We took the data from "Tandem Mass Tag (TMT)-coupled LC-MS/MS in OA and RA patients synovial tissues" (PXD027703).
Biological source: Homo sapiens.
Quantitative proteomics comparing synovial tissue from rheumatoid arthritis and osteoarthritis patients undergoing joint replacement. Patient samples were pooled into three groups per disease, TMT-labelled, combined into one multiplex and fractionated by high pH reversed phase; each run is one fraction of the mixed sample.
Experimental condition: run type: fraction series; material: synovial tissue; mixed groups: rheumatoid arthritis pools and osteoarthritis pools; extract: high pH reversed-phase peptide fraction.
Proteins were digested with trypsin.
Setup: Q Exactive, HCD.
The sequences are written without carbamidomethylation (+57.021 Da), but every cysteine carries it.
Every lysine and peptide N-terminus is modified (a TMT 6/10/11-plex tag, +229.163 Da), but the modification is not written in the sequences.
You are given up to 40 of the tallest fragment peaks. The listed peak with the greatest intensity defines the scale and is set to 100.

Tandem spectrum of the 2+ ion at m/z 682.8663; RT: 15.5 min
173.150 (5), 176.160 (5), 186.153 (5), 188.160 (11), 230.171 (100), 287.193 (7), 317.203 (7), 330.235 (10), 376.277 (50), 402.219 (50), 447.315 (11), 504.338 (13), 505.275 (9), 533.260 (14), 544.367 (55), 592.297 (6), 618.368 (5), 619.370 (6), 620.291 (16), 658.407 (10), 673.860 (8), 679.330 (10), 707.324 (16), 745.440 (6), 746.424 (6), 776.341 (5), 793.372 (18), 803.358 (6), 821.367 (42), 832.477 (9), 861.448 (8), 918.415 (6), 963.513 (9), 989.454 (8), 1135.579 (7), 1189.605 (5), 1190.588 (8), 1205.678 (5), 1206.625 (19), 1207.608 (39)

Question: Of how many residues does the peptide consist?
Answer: It contains 9 residues.

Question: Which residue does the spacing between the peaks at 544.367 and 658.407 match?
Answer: For a gap of 114.040, the match is asparagine (N), with residue mass 114.043.

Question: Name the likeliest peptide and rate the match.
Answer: GDMSSNPAK
Probability correct: 0.99

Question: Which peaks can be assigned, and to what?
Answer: 230.17 -> intact tag, 544.37 -> y3, 402.22 -> b2, 376.28 -> y1, 821.37 -> b6, 793.37 -> a6, 707.32 -> b5, 620.29 -> b4, 533.26 -> b3, 447.32 -> y2, 658.41 -> y4, 679.33 -> a5, 963.51 -> y7, 832.48 -> y6, 989.45 -> b8, 673.86 -> prec-H2O^2, 287.19 -> b1, 592.30 -> a4, 745.44 -> y5, 918.42 -> b7, 803.36 -> b6-H2O

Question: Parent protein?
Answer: Tenascin (TNC, P24821), residues 878 to 886.

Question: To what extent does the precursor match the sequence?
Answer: Theory gives m/z 682.8658; the error is then +0.7 ppm.

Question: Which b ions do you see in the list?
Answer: b1, b2, b3, b4, b5, b6, b7 and b8.